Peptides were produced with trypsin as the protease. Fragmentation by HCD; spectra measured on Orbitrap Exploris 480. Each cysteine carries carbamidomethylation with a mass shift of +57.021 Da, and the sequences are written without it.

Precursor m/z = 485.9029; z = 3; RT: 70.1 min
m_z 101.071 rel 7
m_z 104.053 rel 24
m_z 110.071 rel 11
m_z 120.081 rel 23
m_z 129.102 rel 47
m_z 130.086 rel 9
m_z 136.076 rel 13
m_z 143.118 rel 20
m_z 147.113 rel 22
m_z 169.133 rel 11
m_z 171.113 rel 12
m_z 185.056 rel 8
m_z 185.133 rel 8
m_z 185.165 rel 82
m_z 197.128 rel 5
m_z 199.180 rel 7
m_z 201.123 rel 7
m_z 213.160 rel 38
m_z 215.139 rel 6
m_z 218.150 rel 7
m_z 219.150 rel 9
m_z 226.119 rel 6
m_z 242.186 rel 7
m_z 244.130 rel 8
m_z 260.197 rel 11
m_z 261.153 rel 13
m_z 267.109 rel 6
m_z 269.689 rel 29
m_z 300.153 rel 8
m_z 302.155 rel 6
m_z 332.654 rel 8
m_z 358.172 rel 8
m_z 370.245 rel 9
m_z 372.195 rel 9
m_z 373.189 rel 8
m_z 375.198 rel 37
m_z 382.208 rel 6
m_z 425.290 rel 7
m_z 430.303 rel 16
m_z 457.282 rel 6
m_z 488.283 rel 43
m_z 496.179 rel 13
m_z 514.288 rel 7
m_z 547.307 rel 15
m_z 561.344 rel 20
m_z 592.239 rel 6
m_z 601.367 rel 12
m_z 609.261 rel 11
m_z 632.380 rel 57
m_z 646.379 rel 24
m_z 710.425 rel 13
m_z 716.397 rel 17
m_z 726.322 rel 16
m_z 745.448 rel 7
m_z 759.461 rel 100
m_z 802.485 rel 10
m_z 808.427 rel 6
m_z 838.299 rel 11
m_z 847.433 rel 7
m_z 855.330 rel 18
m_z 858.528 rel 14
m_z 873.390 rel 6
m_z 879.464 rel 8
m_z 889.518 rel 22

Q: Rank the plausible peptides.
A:
1. DNEHLMDLLNNK	99%

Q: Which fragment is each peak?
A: 104.053 [imm. M], 110.071 [imm. H], 129.102 [y(1)-H2O], 130.086 [y(1)-NH3], 147.113 [y(1)], 244.130 [y(2)-NH3], 261.153 [y(2)], 358.172 [y(3)-NH3], 375.198 [y(3)], 488.283 [y(4)], 496.179 [b(4)], 592.239 [b(5)-NH3], 601.367 [y(5)], 609.261 [b(5)], 716.397 [y(6)], 838.299 [b(7)-NH3], 847.433 [y(7)], 855.330 [b(7)]
Further peaks fit a co-eluting peptide: LVLVDSVVK (2+, m/z 486.31): 213.160 [b(2)], 547.307 [y(5)], 646.379 [y(6)], 759.461 [y(7)], 858.528 [y(8)]